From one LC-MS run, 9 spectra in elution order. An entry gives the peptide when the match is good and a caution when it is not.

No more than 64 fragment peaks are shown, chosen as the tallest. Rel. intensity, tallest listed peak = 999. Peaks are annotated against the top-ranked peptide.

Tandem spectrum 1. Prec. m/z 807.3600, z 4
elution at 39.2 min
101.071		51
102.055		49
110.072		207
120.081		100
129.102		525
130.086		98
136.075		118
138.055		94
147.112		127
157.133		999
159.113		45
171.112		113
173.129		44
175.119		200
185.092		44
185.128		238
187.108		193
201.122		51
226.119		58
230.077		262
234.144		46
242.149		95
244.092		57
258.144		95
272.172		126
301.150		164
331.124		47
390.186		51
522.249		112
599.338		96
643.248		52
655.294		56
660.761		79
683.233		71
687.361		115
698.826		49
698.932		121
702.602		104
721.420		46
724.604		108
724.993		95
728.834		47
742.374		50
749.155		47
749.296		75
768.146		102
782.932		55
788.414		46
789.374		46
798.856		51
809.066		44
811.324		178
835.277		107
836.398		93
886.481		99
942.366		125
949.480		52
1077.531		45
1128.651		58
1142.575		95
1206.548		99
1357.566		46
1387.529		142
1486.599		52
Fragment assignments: y1 = 147.11 | y2 = 234.14 | y5 = 522.25 | y7 = 811.32 | y8 = 942.37 | y12 = 1387.53 | y13 = 1486.60 | y24++ = 1357.57 | b2 = 185.13 | b3 = 242.15 | b14++ = 698.83 | y1-H2O = 129.10 | y1-NH3 = 130.09 | y14-H2O++ = 798.86 | a2 = 157.13 | int GGD = 230.08 | int SDQ = 331.12 | immonium Q = 101.07 | immonium E = 102.06 | immonium H = 110.07
ID: ALGGDVSDQSLESHSQ[Deamidated]KVSETQMC[Carbamidomethyl]ESNSSK (prob. 0.35); ALGGDVSDQ[Deamidated]SLESHSQKVSETQMC[Carbamidomethyl]ESNSSK (prob. 0.35); ALGGDVSDQSLESHSQKVSETQMC[Carbamidomethyl]ESNSSK at M+1 (prob. 0.15)
Measured neutral mass: 3225.411 Da

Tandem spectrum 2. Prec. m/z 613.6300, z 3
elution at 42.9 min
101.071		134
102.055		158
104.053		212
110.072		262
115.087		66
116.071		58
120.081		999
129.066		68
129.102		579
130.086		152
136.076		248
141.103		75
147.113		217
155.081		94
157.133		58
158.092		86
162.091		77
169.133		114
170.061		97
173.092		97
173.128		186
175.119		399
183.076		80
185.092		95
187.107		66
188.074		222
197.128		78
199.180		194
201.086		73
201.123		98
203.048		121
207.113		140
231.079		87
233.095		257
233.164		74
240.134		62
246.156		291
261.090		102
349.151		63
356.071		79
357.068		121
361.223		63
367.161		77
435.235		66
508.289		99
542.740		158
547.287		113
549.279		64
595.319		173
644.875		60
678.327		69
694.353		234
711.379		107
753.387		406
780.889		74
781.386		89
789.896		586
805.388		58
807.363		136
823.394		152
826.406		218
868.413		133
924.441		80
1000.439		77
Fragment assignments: y1 = 175.12 | y3 = 361.22 | y4 = 508.29 | y5 = 595.32 | y7 = 753.39 | y8 = 868.41 | y15++ = 789.90 | b2 = 261.09 | y1-NH3 = 158.09 | y15-H2O++ = 780.89 | y15-NH3++ = 781.39 | a2 = 233.10 | immonium E = 102.06 | immonium M = 104.05 | immonium F = 120.08
ID: MEPVRETGAN[Deamidated]GTSFSVR (prob. 0.90)
Elemental formula: C76H123N23O28S
Mass error: +2.9 ppm
Measured neutral mass: 1837.868 Da

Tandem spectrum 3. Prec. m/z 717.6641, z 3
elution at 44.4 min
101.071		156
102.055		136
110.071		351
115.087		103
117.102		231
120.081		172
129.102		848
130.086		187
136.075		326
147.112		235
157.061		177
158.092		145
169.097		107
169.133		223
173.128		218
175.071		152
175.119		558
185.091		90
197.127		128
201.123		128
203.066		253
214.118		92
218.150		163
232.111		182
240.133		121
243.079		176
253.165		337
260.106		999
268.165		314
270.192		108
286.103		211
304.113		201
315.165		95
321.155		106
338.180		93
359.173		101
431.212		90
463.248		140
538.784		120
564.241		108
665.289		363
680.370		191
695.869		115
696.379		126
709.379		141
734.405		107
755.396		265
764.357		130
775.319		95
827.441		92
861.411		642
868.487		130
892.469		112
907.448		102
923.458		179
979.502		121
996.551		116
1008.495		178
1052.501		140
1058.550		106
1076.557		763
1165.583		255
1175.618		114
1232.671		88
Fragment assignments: y1 = 147.11 | y2 = 218.15 | y5 = 564.24 | y7 = 764.36 | y8 = 861.41 | y8++ = 431.21 | b2 = 203.07 | b3 = 304.11 | y1-H2O = 129.10 | y1-NH3 = 130.09 | y2-NH3 = 201.12 | b3-H2O = 286.10 | a2 = 175.07 | immonium E = 102.06 | immonium H = 110.07 | immonium F = 120.08
ID: SDTVDFHC[Carbamidomethyl]SKLPVTC[Carbamidomethyl]GEAK (prob. 0.90)
Elemental formula: C90H143N25O32S2
Mass error: -3.1 ppm
Measured neutral mass: 2149.970 Da

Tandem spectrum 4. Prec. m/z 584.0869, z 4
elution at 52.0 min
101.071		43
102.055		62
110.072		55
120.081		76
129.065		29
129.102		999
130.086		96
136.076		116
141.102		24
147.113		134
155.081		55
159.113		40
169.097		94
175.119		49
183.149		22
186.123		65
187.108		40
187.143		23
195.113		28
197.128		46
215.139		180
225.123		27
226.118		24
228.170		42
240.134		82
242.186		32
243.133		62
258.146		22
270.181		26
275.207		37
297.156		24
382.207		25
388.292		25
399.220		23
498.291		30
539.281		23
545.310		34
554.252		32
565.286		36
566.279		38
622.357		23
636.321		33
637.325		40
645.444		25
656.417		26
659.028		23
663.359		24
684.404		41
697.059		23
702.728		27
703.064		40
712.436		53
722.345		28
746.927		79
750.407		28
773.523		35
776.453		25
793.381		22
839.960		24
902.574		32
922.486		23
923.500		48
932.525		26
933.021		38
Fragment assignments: y1 = 147.11 | y2 = 275.21 | y3 = 388.29 | y6 = 773.52 | y7 = 902.57 | y13++ = 839.96 | y15++ = 932.53 | y17+++ = 702.73 | b2 = 228.17 | y1-H2O = 129.10 | y1-NH3 = 130.09 | immonium E = 102.06 | immonium Y = 136.08 | y17+++ isotope = 703.06 | y15++ isotope = 933.02
ID: VKLEGKELEEYLEKEKLKK (prob. 0.90)
Elemental formula: C106H181N25O33
Mass error: -2.9 ppm
Measured neutral mass: 2332.318 Da

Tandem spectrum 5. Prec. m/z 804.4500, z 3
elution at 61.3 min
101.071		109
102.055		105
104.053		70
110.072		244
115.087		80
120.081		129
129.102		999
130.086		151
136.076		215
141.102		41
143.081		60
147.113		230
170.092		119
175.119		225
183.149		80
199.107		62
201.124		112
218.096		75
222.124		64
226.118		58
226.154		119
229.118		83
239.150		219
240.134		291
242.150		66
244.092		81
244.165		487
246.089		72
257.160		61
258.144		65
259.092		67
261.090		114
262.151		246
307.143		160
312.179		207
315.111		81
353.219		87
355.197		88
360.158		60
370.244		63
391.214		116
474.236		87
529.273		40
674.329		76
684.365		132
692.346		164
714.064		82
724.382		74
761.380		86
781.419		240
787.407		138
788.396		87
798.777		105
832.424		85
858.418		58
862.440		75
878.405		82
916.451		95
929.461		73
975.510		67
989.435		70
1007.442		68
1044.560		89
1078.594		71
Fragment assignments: y1 = 147.11 | y2 = 244.17 | y6 = 674.33 | y7 = 787.41 | y8 = 916.45 | y9 = 1044.56 | b2 = 257.16 | b3 = 370.24 | y1-H2O = 129.10 | y1-NH3 = 130.09 | y2-H2O = 226.15 | y3-H2O = 355.20 | y4-NH3++ = 229.12 | b2-H2O = 239.15 | b2-NH3 = 240.13 | b2-H2O++ = 120.08 | b3-NH3 = 353.22 | a1 = 101.07 | prec-NH3+++ = 798.78 | immonium E = 102.06
ID: QKLLEKIEEKQKELAETEPK (prob. 0.90)
Elemental formula: C106H183N27O36
Mass error: -1.5 ppm
Measured neutral mass: 2410.328 Da

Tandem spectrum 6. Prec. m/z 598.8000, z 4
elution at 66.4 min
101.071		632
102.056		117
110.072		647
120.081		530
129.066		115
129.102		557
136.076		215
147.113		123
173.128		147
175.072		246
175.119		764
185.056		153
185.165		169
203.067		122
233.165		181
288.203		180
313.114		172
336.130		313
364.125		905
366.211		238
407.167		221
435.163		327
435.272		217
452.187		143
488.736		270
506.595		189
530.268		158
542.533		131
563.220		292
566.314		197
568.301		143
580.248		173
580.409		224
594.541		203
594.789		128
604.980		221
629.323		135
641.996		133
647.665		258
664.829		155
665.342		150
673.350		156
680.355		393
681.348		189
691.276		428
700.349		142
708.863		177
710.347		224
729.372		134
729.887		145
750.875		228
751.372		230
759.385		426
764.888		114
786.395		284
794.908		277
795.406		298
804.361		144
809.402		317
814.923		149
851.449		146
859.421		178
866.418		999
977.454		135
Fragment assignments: y1 = 175.12 | y6++ = 366.21 | y11++ = 673.35 | y12++ = 708.86 | y13++ = 759.39 | y13+++ = 506.60 | y14++ = 794.91 | y14+++ = 530.27 | y15++ = 851.45 | b3 = 364.13 | b4 = 435.16 | b5 = 563.22 | b6 = 691.28 | b7 = 804.36 | b9++ = 488.74 | y10-NH3++ = 629.32 | y11-NH3++ = 664.83 | y12-NH3++ = 700.35 | y13-NH3++ = 750.88 | y14-NH3++ = 786.40 | a3 = 336.13 | a4 = 407.17 | prec-NH3++++ = 594.54 | int DHAQ = 452.19 | immonium Q = 101.07 | immonium E = 102.06 | immonium H = 110.07 | prec-NH3++++ isotope = 594.79 | y13-NH3++ isotope = 751.37 | y14++ isotope = 795.41
ID: [Gln->pyro-Glu]-QDHAQQLATAAEEREASLRER (prob. 0.90)
Elemental formula: C97H158N34O37
Mass error: +7.6 ppm
Measured neutral mass: 2391.171 Da

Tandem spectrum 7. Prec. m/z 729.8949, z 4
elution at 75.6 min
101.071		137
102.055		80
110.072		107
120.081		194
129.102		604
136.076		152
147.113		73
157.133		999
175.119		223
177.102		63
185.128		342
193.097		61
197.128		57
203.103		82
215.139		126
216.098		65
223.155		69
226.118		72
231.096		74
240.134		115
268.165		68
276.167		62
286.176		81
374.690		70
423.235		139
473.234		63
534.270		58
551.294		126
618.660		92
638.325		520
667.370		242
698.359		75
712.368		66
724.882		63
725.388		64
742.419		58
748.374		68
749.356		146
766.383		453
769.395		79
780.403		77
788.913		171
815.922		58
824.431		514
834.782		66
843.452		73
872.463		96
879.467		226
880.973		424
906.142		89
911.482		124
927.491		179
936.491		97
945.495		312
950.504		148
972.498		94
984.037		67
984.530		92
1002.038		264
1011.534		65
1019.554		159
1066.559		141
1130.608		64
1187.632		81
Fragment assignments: y1 = 175.12 | y2 = 276.17 | y3 = 423.24 | y4 = 551.29 | y5 = 638.33 | y6 = 766.38 | y7 = 879.47 | y8 = 950.50 | y11++ = 667.37 | y12++ = 724.88 | y13++ = 788.91 | y14++ = 824.43 | y15++ = 880.97 | y16++ = 945.50 | y17++ = 1002.04 | y18++ = 1066.56 | y19++ = 1130.61 | y20++ = 1187.63 | y21+++ = 834.78 | y23+++ = 911.48 | b2 = 185.13 | b3 = 286.18 | b16++ = 927.49 | b16+++ = 618.66 | b17++ = 984.04 | b18++ = 1019.55 | y4-NH3 = 534.27 | y6-H2O = 748.37 | y6-NH3 = 749.36 | y6-H2O++ = 374.69 | y13-NH3++ = 780.40 | y14-NH3++ = 815.92 | y15-NH3++ = 872.46 | y16-H2O++ = 936.49 | b3-H2O = 268.17 | a2 = 157.13 | prec-H2O++++ = 725.39 | int LT-H2O = 197.13 | int TE-CO = 203.10 | int LT = 215.14 | int QS = 216.10 | int TE = 231.10 | int TEKN = 473.23 | immonium Q = 101.07 | immonium E = 102.06 | immonium F = 120.08 | b17++ isotope = 984.53
ID: ALTEKNKELEIAQDRNIAIQSQFTR (prob. 0.99)
Elemental formula: C125H210N38O42
Mass error: +1.4 ppm
Measured neutral mass: 2915.550 Da

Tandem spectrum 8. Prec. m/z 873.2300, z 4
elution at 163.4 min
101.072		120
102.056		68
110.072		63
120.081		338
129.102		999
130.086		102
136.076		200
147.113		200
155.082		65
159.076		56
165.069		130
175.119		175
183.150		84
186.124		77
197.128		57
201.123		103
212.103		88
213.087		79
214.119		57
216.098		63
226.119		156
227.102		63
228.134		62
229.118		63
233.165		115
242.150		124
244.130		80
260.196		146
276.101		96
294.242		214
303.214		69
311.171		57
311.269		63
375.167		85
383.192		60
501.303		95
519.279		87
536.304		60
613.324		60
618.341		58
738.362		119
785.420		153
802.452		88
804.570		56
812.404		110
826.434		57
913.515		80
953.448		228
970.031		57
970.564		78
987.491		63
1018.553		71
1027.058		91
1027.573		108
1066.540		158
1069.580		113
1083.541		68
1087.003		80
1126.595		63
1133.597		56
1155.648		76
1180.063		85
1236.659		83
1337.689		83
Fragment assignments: y1 = 147.11 | y5 = 536.30 | y7 = 738.36 | y9 = 953.45 | y10 = 1066.54 | y12 = 1236.66 | y13 = 1337.69 | y23+++ = 826.43 | b7 = 785.42 | b8 = 913.52 | b17++ = 970.03 | b18++ = 1027.06 | b21++ = 1155.65 | y1-H2O = 129.10 | y1-NH3 = 130.09 | y5-NH3 = 519.28 | b2-NH3++ = 120.08 | b18-NH3++ = 1018.55 | immonium Q = 101.07 | immonium E = 102.06
ID: VRTELADKVTKLQVELDNVTGLLSQSDSKSSK at M+1 (prob. 0.90)
Elemental formula: C148H258N42O54
Measured neutral mass: 3488.891 Da (M+1 peak)

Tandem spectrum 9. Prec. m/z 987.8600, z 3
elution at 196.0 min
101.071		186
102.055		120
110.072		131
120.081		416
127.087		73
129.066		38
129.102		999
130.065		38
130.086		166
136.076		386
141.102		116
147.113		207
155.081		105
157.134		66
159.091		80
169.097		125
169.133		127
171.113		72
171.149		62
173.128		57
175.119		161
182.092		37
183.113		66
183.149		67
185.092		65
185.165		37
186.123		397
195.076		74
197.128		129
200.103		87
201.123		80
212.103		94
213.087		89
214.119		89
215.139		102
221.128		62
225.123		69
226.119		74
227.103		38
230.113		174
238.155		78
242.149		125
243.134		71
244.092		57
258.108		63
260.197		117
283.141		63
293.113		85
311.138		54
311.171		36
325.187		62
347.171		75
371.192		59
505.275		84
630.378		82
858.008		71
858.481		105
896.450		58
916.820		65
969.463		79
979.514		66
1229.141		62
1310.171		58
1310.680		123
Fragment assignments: y1 = 147.11 | y2 = 260.20 | y5 = 630.38 | y7 = 858.48 | y17++ = 979.51 | y22++ = 1310.17 | b2 = 214.12 | b4 = 505.28 | y1-H2O = 129.10 | y1-NH3 = 130.09 | b3-NH3 = 325.19 | a2 = 186.12 | int ELQ = 371.19 | immonium Q = 101.07 | immonium E = 102.06 | immonium Y = 136.08 | y22++ isotope = 1310.68
ID: NVKYELQQLEGSSDRILELDQELIK at M+1 (prob. 0.80)
Measured neutral mass: 2960.558 Da (M+1 peak)

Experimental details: Sampled organism(s): Homo sapiens. Proteolysis was carried out with trypsin. The method of fragmentation was HCD.